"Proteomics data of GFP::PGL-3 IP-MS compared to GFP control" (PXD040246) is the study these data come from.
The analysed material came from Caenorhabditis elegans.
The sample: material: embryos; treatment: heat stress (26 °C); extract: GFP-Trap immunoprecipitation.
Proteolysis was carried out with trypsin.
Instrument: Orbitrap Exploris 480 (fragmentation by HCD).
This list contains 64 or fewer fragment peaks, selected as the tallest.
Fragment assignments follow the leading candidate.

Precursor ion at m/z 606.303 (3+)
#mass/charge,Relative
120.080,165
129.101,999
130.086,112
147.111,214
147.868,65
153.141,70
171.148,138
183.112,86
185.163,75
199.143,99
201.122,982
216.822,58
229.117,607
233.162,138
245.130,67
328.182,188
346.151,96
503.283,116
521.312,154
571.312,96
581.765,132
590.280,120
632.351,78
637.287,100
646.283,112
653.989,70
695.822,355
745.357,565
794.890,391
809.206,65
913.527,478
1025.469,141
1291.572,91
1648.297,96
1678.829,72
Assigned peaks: y1-H2O = 129.101; y1-NH3 = 130.086; y1 = 147.111; int. VV-CO = 171.148; int. VV = 199.143; a2 = 201.122; b2 = 229.117; b3 = 328.182; y9^2 = 581.765; y5 = 632.351; y10-H2O^2 = 637.287; y10^2 = 646.283; y11^2 = 695.822; y12^2 = 745.357; y13^2 = 794.890; y8 = 1025.469; y10 = 1291.572
Peptide call: DLVVVEHDYDKDLEK [0.99]
Molecular formula: C80H125N19O29 | Calculated monoisotopic mass: 1815.8891 Da | Matched intensity: 72% | Bonds covered: 8 of 14 | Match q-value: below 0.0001 | Source protein: Hyccin (CELE_D1069.3, Q6A586) | Protein positions: 457-471